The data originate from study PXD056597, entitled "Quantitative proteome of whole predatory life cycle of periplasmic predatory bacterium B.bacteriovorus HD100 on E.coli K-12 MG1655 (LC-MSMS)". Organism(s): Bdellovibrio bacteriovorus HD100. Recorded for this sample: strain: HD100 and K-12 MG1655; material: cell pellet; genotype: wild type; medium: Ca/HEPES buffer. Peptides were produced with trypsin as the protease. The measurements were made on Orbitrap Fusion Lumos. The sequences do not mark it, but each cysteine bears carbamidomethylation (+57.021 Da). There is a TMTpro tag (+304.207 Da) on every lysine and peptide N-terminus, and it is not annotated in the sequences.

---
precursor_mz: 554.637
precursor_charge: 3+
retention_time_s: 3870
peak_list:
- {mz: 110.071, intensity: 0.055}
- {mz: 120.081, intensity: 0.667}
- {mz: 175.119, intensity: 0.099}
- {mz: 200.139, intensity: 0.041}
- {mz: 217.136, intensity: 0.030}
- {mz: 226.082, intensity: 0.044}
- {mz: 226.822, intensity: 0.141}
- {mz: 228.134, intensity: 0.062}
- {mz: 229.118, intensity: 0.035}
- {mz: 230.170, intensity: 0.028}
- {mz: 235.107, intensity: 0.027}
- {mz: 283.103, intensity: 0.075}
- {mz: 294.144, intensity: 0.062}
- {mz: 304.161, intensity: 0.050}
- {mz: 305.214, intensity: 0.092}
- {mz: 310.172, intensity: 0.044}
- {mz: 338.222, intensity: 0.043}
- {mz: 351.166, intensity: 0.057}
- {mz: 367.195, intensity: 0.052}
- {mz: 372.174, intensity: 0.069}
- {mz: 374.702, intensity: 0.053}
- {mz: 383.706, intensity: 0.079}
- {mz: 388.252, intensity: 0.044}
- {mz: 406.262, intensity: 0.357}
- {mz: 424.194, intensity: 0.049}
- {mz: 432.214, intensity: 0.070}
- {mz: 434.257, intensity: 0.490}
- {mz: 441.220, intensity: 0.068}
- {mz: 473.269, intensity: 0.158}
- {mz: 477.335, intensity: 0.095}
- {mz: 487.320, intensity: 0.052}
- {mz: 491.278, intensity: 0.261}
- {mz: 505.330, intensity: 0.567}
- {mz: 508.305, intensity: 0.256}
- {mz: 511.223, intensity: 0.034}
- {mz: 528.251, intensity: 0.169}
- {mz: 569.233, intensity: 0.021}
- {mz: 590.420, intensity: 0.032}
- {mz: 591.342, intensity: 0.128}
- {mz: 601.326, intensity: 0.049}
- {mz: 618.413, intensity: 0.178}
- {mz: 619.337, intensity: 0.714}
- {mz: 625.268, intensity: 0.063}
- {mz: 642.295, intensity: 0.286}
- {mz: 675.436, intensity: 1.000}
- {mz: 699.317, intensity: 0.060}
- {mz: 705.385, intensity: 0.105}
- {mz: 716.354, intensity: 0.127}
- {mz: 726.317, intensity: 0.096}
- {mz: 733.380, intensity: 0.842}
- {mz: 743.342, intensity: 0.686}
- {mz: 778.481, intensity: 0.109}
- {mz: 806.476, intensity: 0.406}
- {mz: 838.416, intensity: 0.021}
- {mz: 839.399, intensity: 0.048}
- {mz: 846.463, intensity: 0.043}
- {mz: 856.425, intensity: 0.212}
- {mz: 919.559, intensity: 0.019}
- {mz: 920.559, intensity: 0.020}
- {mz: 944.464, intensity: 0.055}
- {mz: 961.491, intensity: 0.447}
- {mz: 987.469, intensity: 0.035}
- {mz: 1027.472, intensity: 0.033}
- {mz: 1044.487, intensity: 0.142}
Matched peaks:
175.12 y1
304.16 y2
441.22 y3
528.25 y4
642.30 y5
743.34 y6
372.17 y6++
856.43 y7
987.47 y8
1044.49 y9
406.26 b1
505.33 b2
618.41 b3
675.44 b4
806.48 b5
919.56 b6
424.19 y3-NH3
511.22 y4-NH3
625.27 y5-NH3
726.32 y6-NH3
838.42 y7-H2O
839.40 y7-NH3
487.32 b2-H2O
477.34 a2
590.42 a3
778.48 a5
110.07 immonium H
305.21 intact tag
920.56 b6 isotope
Peptide candidates:
1. TVLGMITNSHER	99%
Chemical formula: C64[13C]7H121N19[15N]2O22S; Share of listed intensity explained: 48%; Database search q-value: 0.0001; Organism: Bdellovibrio bacteriovorus; Order not shown by the fragments: none